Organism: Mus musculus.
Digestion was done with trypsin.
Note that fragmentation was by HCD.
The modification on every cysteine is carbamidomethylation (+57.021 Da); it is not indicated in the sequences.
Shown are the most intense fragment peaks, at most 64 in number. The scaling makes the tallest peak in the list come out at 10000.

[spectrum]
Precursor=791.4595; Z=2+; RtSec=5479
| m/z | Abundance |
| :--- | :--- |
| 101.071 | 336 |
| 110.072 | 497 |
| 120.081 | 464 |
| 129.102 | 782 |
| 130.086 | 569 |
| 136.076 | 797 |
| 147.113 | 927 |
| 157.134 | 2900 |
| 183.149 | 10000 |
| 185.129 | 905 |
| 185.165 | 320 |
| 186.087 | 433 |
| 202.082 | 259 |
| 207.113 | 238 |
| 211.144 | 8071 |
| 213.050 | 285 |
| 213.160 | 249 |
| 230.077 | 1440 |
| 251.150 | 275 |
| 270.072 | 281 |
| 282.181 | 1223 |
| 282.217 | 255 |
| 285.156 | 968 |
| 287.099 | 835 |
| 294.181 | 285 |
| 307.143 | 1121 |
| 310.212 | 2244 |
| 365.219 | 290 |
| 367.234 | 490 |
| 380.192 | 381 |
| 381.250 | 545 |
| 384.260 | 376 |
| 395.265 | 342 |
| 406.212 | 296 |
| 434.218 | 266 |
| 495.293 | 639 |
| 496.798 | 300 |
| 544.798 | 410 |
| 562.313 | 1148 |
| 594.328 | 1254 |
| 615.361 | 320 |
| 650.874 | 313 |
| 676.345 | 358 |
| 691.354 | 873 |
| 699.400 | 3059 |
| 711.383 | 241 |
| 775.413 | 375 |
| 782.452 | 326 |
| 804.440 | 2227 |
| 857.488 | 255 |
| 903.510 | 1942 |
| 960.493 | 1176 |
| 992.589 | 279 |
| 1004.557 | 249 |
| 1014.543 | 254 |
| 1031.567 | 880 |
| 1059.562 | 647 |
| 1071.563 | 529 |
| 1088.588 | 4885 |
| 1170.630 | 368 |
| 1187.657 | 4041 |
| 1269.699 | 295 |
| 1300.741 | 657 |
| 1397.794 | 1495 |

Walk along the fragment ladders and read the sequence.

Precursor at m/z 791.4595 and 2+, hence neutral mass 1580.904 Da.

The y series goes from the C-terminus, and its starting value is water plus a proton (19.018):
y1 147.113: +128.095 = K
y2 307.143: +160.030 = C(+57.02)
y3 406.212: +99.069 = V
y4 562.313: +156.101 = R
y5 691.354: +129.041 = E
y6 804.440: +113.086 = L/I
y7 903.510: +99.070 = V
y8 1031.567: +128.057 = Q
y9 1088.588: +57.021 = G
y10 1187.657: +99.069 = V
y11 1300.741: +113.084 = L/I
y12 1397.794: +97.053 = P
From the last y ion up to MH+: 184.12 = possibly A + L/I

b-ion series, N-terminus onward, starting at 1.007 (a proton):
b2 185.129: +184.122 = possibly A + L/I
b3 282.181: +97.052 = P
b4 395.265: +113.084 = L/I

From these steps alone: [gap 184.122]PLVGQVLERVCK. L = Leu or Ile.

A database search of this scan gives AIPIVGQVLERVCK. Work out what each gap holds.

184.122: AI, 184.121 by calculation
Total: 1580.907 Da calculated, 1580.904 Da from the precursor.

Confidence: confident
Ion assignments: 101.071: Imm-Q, 129.102: y1-H2O, 130.086: y1-NH3, 147.113: y1, 157.134: a2, 183.149: int(IP-CO), 185.129: b2, 185.165: int(IV-CO), 186.087: int(GQ), 211.144: int(IP), 213.160: int(IV), 282.181: b3, 285.156: int(VGQ), 307.143: y2, 310.212: int(PIV), 367.234: int(PIVG), 395.265: b4, 406.212: y3, 495.293: int(PIVGQ), 544.798: y9²⁺, 562.313: y4, 594.328: y10²⁺, 650.874: y11²⁺, 691.354: y5, 699.400: y12²⁺, 782.452: parent-H2O²⁺, 804.440: y6, 903.510: y7, 1014.543: y8-NH3, 1031.567: y8, 1071.563: y9-NH3, 1088.588: y9, 1170.630: y10-NH3, 1187.657: y10, 1300.741: y11, 1397.794: y12